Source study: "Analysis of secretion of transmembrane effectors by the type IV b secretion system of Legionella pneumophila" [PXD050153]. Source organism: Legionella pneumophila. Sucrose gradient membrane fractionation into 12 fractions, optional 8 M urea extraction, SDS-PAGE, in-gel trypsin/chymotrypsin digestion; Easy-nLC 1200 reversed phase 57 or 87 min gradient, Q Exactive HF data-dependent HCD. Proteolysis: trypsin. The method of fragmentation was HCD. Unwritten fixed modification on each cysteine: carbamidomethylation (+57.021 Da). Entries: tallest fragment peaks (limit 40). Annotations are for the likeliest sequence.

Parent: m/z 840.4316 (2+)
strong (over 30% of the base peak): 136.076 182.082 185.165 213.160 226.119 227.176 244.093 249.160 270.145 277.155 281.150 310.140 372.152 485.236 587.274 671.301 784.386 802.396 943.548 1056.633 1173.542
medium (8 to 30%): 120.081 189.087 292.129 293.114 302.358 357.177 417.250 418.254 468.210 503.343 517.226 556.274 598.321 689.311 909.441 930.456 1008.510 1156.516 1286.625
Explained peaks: 182.082 y1 +Y, 281.150 y2 +V, 189.087 b2 +ST, 517.226 b5 +VND, 689.311 b7 +TA, 802.396 b8 +I, 930.456 b9 +Q, 1173.542 b11 +NE, 1286.625 b12 +I, 270.145 b3-H2O, 671.301 b7-H2O, 784.386 b8-H2O, 1156.516 b11-NH3, 185.165 internal LV-CO, 213.160 internal LV, 227.176 internal IL, 244.093 internal NE, 357.177 internal NEI, 372.152 internal QNE, 485.236 internal IQNE, 136.076 imm Y
Call: STVNDTAIQNEILVY
Match probability: 0.99
Chemical formula: C73H118N18O27 | Residues the ladder does not order: S1-T2, V3-D5, T6-A7, N10-E11